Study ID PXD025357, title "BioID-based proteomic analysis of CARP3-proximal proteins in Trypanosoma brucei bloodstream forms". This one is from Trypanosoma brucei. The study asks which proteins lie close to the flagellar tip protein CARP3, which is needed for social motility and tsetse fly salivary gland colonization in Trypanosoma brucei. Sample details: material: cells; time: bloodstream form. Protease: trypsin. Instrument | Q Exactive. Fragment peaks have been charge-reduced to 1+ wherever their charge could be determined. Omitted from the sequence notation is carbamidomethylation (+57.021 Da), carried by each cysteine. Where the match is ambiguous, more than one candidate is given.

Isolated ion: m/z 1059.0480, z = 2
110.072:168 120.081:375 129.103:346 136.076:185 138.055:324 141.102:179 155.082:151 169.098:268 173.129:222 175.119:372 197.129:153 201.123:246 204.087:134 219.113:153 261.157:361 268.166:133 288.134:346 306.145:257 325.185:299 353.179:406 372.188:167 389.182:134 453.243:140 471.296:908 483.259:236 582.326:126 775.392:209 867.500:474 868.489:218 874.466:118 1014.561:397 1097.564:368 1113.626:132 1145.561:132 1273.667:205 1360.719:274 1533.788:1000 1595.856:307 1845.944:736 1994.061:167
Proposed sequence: SIAPGMSLSGSALAVLTEEQR - strong
Elemental formula: C89H153N25O32S
Precursor error: -0.9 ppm
Intensity explained: 21%
Bond coverage: 7 of 20
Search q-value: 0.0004
Protein match: Centrin, putative (Tb08.29O4.130, Q57VP6)
Order not shown by the fragments: S1-I2, P4-L8, G10-A14, L16-Q20
Peak annotations: {"173.129": "a2", "175.119": "y1", "201.123": "b2", "775.392": "y6", "874.466": "y7", "1273.667": "y12", "1360.719": "y13", "1845.944": "y18"}